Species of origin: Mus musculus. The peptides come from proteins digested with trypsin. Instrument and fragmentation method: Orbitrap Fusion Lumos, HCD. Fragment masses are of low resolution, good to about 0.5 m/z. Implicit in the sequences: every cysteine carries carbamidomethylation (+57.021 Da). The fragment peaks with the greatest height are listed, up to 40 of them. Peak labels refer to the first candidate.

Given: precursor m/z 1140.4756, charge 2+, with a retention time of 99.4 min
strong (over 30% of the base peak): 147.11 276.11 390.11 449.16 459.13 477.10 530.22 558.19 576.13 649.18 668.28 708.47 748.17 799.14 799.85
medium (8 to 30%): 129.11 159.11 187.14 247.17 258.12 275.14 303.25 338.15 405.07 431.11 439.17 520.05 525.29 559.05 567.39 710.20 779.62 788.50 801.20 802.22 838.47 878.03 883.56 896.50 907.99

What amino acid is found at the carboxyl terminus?
The residue is lysine (K).

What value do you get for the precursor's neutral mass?
2278.937 Da = 2 × (m/z − 1.00728).

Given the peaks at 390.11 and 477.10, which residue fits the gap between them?
gap=86.99; residue=serine (S); residue mass=87.03

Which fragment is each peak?
147.11,y1 +K
276.11,y2 +E
439.17,y3 +Y
567.39,y4 +K
668.28,y5 +T
896.50,y7 +EV
708.47,y11(2+)
788.50,y12(2+) +C
275.14,b2 +[-17.0265]-QY
390.11,b3 +D
477.10,b4 +S
576.13,b5 +V
129.11,y1-H2O
459.13,b4-H2O
558.19,b5-H2O
247.17,a2
449.16,a4
258.12,y2-H2O or b2-NH3
559.05,b5-H2O 13C

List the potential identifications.
[-17.0265]-QYDSVECPFCDEVTKYEK (confident, 99%)

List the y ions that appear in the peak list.
y1, y2, y3, y4, y5, y7, y11 and y12.

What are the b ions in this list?
b2, b3, b4 and b5.